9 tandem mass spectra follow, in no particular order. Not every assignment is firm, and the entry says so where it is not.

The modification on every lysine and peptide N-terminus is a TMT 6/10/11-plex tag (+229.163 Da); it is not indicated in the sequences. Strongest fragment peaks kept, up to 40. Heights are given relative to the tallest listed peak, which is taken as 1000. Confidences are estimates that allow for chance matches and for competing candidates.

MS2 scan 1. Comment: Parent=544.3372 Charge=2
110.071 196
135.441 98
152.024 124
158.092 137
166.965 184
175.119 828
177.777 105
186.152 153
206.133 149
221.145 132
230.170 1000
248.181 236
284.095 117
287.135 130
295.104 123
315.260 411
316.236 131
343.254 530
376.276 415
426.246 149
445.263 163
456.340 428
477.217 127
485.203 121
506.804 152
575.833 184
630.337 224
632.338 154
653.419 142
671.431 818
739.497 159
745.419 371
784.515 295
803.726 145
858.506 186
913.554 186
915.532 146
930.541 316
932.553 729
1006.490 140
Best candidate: none found

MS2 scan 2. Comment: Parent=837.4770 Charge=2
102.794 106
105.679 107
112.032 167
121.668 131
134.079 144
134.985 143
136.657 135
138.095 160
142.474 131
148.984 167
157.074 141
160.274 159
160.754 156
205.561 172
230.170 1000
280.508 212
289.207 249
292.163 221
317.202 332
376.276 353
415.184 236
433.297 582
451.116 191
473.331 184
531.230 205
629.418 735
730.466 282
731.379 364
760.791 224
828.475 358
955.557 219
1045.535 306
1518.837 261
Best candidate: SPTESVNTPVGK [90%]
Calculated monoisotopic mass: 1672.9401 Da; Backbone bonds with an ion: 6 of 11; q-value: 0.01
Marked peaks: [(230.170, "whole tag"), (629.418, "y4"), (433.297, "y2"), (731.379, "b5"), (828.475, "precursor-H2O++"), (376.276, "y1"), (317.202, "b1"), (1045.535, "b8"), (730.466, "y5"), (289.207, "a1"), (415.184, "int. PTES")]

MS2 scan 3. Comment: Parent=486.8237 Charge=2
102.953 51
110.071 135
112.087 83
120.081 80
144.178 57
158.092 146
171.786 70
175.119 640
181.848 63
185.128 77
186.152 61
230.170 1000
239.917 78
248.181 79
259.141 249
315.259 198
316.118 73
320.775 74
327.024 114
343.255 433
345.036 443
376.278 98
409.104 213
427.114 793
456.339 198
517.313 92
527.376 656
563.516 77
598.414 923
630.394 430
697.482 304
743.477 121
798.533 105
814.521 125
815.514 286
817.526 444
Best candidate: ILAAVTR [70%]; LLAAVTR [15%]
Mass alone cannot separate the I and L versions.
Marked peaks for the leading candidate: [(230.170, "whole tag"), (598.414, "b4"), (527.376, "b3"), (175.119, "y1"), (343.255, "b1"), (630.394, "y6"), (697.482, "b5"), (259.141, "y2-NH3"), (315.259, "a1"), (456.339, "b2"), (158.092, "y1-NH3"), (798.533, "b6"), (517.313, "y5"), (112.087, "immonium R-NH3"), (185.128, "int. LA")]

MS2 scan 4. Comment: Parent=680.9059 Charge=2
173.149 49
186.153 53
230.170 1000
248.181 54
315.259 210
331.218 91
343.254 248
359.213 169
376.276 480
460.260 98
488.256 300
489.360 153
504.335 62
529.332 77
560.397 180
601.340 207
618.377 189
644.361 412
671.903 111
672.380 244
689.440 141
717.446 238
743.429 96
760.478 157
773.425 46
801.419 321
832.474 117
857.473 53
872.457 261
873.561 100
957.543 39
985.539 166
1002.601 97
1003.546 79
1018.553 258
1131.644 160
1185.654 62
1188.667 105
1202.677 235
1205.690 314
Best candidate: EELAEALK [95%]
Calculated monoisotopic mass: 1359.8015 Da; Backbone bonds with an ion: 7 of 7; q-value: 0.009
Marked peaks: [(230.170, "whole tag"), (376.276, "y1"), (801.419, "b5"), (488.256, "b2"), (872.457, "b6"), (672.380, "b4"), (601.340, "b3"), (560.397, "y3"), (359.213, "b1"), (985.539, "b7"), (760.478, "y5"), (489.360, "y2"), (689.440, "y4"), (671.903, "precursor-H2O++"), (873.561, "y6"), (460.260, "a2"), (1002.601, "y7"), (331.218, "a1"), (773.425, "a5"), (957.543, "a7")]

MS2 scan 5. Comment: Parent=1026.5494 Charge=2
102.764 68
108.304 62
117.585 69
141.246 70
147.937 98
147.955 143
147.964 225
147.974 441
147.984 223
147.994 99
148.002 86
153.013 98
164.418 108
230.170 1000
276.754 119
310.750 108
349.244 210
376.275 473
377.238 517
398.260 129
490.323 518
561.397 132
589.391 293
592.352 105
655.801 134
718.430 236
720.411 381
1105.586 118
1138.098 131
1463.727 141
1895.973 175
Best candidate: FLVEEGAEIDQTDK [98%]
Calculated monoisotopic mass: 2051.0828 Da; Backbone bonds with an ion: 7 of 13; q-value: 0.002
Marked peaks: [(230.170, "whole tag"), (490.323, "b2"), (377.238, "b1"), (376.275, "y1"), (720.411, "y4"), (589.391, "b3"), (718.430, "b4"), (349.244, "a1"), (1463.727, "y11"), (561.397, "a3"), (592.352, "y3")]

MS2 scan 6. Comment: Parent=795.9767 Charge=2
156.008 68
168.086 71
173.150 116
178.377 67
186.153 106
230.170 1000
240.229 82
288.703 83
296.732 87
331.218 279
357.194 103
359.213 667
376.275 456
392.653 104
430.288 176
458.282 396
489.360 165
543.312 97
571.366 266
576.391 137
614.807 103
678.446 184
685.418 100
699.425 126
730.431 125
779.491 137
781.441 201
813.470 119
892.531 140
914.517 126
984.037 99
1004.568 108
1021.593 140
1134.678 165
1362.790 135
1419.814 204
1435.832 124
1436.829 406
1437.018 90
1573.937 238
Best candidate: EVLQNTTSLK [99%]
Calculated monoisotopic mass: 1589.9394 Da; Backbone bonds with an ion: 9 of 9; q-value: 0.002
Marked peaks: [(230.170, "whole tag"), (359.213, "b1"), (376.275, "y1"), (458.282, "b2"), (331.218, "a1"), (571.366, "b3"), (430.288, "a2"), (489.360, "y2"), (892.531, "y6"), (576.391, "y3"), (699.425, "b4"), (914.517, "b6"), (813.470, "b5")]

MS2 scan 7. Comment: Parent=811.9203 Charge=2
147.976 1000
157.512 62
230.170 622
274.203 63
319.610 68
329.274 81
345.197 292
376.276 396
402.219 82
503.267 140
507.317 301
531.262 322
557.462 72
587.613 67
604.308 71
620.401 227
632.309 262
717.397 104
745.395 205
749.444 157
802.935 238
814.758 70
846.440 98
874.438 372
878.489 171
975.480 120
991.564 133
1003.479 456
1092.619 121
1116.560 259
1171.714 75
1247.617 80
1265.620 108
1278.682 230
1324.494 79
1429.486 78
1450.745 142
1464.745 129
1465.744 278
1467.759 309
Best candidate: no peptide assigned

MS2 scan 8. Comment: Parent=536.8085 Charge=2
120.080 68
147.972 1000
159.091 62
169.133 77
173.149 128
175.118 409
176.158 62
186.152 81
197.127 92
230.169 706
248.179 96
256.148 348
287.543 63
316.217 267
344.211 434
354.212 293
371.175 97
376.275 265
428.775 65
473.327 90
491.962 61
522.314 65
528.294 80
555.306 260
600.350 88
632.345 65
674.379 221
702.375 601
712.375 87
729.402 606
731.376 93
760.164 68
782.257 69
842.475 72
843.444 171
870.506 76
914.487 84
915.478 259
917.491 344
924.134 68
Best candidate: NPGGFPVR [85%]
Calculated monoisotopic mass: 1071.6028 Da; Backbone bonds with an ion: 5 of 7; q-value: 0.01
Marked peaks: [(230.169, "whole tag"), (729.402, "y7"), (702.375, "b5"), (344.211, "b1"), (175.118, "y1"), (354.212, "y3-NH3"), (316.217, "a1"), (555.306, "b4"), (674.379, "a5"), (712.375, "y7-NH3"), (528.294, "precursor-NH3++"), (120.080, "immonium F"), (632.345, "y6")]

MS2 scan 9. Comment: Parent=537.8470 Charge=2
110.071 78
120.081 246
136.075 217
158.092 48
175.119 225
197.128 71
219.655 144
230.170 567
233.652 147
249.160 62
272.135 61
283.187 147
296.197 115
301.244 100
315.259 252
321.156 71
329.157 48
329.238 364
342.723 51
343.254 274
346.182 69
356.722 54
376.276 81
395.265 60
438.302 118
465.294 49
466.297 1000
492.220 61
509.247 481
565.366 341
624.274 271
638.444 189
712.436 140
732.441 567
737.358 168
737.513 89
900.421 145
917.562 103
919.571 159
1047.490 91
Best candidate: IPVVVYR [65%]
Marked peaks: [(230.170, "whole tag"), (732.441, "y6"), (343.254, "b1"), (315.259, "a1"), (175.119, "y1"), (136.075, "immonium Y"), (638.444, "b4"), (296.197, "int. PVV"), (737.513, "b5"), (321.156, "y2-NH3"), (395.265, "int. PVVV"), (158.092, "y1-NH3")]

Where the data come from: Taxon: Canis lupus familiaris. enzyme=trypsin. MS used: Orbitrap Fusion Lumos.